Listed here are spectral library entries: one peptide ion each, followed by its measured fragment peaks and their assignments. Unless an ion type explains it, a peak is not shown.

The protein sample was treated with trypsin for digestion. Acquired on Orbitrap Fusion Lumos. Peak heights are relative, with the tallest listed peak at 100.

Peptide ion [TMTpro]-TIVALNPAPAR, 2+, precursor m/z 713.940
916.58 , 100 (b6); 689.45 , 99 (b4); 1021.61 , 89 (y10); 326.18 , 83 (y3-NH3); 618.41 , 72 (b3);
908.53 , 65 (y9); 511.30 , 63 (y5); 406.26 , 62 (b1); 519.35 , 59 (b2); 802.53 , 55 (b5);
809.46 , 53 (y8); 305.21 , 34 (intact tag); 343.21 , 34 (y3); 494.27 , 32 (y5-NH3); 608.31 , 31 (y6-NH3);
625.34 , 30 (y6); 738.42 , 25 (y7); 704.93 , 22 (precursor-H2O(2+)); 1084.66 , 20 (b8)
Est. probability: 99%

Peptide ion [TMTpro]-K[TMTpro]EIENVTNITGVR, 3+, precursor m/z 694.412
611.87 , 100 (b5(2+)); 760.43 , 91 (y7); 973.54 , 81 (y9); 768.95 , 80 (b8(2+)); 1344.71 , 76 (y12);
1102.58 , 75 (y10); 433.78 , 73 (b2(2+)); 661.40 , 72 (b6(2+)); 1215.67 , 67 (y11); 688.74 , 56 (precursor-NH3(3+));
305.21 , 47 (intact tag); 490.33 , 46 (b3(2+)); 554.85 , 44 (b4(2+)); 711.92 , 39 (b7(2+)); 859.50 , 31 (y8)
Est. probability: 99%